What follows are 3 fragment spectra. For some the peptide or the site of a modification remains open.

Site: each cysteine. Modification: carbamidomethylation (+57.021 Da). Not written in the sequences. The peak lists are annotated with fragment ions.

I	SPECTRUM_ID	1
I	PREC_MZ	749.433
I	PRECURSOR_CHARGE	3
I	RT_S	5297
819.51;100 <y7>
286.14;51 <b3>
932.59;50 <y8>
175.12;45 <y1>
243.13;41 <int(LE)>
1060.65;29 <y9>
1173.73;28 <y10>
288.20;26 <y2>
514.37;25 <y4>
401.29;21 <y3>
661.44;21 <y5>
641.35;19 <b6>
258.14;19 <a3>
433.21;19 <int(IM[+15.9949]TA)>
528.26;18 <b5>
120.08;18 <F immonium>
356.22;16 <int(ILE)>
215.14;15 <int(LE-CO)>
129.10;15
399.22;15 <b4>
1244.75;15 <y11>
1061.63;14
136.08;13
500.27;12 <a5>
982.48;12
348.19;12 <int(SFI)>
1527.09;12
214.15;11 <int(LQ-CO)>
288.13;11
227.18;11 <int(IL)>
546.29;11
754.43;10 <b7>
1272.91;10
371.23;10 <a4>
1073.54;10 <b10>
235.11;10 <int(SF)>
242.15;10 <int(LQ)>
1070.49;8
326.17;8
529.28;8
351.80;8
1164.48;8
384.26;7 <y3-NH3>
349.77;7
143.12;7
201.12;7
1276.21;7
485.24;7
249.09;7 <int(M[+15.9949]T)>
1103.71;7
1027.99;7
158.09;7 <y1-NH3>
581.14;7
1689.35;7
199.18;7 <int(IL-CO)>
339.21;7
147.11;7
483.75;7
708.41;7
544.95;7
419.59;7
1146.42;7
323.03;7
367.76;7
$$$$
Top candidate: DGILELIM[+15.9949]TALQIASFILLR
Posterior probability: 0.99
Calculated monoisotopic mass: 2245.2756 Da
Explained intensity: 73%

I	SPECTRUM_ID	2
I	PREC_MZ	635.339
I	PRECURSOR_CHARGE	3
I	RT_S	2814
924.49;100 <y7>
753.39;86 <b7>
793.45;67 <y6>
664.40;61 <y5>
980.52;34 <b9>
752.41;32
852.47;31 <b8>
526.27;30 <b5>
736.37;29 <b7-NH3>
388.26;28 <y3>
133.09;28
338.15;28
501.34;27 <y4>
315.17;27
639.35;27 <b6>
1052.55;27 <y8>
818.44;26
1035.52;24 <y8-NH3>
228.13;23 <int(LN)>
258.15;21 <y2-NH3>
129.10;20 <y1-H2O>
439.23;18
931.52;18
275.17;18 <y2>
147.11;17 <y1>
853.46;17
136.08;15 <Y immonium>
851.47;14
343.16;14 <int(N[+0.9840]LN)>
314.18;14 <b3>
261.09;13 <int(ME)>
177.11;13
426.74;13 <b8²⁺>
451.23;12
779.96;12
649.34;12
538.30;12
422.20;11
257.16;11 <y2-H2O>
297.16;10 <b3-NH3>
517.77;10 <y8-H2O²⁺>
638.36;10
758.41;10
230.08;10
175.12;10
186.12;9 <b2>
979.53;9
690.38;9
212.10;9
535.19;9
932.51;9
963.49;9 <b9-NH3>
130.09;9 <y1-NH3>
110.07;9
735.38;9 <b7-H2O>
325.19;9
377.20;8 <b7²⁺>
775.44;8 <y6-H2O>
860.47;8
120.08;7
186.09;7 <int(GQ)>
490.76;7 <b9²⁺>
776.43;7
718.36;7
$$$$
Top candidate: KGQPN[+0.9840]LNVQMEYLLQK
Posterior probability: 0.70
Next best: KGQ[+0.9840]PNLNVQMEYLLQK (0.25)
The doubt is over which residue is modified.

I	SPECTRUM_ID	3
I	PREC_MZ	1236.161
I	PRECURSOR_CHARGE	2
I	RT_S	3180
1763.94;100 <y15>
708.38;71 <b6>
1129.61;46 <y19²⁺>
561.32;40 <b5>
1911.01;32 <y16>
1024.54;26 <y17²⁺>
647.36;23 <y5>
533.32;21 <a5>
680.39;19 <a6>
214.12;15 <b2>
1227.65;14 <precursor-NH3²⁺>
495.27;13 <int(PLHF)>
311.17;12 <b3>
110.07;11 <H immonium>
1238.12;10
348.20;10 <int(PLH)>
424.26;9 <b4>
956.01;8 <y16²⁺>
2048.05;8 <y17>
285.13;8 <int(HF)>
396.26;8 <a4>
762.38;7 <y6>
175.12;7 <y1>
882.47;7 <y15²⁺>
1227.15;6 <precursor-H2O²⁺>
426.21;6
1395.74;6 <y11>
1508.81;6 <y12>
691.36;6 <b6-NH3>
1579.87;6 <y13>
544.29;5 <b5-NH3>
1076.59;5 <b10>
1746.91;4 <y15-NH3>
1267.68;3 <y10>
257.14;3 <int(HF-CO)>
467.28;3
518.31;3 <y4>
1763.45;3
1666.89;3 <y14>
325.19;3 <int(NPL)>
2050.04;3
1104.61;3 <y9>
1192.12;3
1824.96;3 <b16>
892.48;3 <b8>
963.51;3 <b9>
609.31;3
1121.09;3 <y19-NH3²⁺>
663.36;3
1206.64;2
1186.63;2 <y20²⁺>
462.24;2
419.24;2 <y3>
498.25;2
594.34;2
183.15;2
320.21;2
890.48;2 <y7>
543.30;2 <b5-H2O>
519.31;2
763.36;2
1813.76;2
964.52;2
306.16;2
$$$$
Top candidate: VNPLHFPSALQYTLKDEVMLR
Posterior probability: 0.99
Calculated monoisotopic mass: 2470.3043 Da
Explained intensity: 91%

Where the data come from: Species sampled: Homo sapiens. Proteins were digested with trypsin. Which fragmentation method? HCD.